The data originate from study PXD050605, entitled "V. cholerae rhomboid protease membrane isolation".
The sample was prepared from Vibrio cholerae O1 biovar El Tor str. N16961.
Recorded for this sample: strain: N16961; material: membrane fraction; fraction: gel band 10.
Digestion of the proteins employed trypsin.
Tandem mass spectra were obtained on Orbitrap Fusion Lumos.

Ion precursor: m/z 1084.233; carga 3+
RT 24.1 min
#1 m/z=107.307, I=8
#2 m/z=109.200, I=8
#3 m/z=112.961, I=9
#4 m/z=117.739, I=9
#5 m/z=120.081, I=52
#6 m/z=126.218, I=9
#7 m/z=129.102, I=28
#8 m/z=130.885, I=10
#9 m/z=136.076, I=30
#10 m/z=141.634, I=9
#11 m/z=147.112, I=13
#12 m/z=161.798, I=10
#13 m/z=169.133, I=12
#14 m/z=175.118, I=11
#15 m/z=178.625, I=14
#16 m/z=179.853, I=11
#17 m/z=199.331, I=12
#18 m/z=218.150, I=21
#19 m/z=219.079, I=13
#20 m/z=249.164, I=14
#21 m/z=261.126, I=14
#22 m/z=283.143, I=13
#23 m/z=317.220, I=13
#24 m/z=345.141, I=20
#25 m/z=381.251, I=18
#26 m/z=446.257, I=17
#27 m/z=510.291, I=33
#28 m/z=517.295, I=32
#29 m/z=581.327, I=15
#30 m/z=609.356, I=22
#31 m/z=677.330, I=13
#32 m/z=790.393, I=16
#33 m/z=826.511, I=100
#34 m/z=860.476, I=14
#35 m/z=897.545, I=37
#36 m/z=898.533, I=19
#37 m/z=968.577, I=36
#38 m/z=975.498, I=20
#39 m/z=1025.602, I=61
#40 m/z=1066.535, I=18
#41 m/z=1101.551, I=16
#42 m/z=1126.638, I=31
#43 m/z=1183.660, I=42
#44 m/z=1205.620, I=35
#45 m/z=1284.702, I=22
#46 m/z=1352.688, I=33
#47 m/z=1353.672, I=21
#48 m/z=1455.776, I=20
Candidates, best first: {"IKEFLTGADMVFIAAGMGGGTGTGAAPVIAEVAK": "near certain, 99%"}
Calculated monoisotopic mass: 3249.6778 Da
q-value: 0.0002
From protein: Cell division protein FtsZ (ftsZ, Q9KPH1)
Precursor neutral mass: 3249.677 Da
Matched peaks: 120.08 imm. F, 129.10 y(1)-H2O, 147.11 y(1), 218.15 y(2), 317.22 y(3), 345.14 int(TGAD), 381.25 int(APVI), 446.26 y(4), 510.29 int(PVIAE), 517.30 y(5), 609.36 int(PVIAEV), 826.51 y(8), 860.48 b(8), 897.55 y(9), 968.58 y(10), 975.50 b(9), 1025.60 y(11), 1126.64 y(12), 1183.66 y(13), 1205.62 b(11), 1284.70 y(14), 1352.69 b(12), 1455.78 y(17)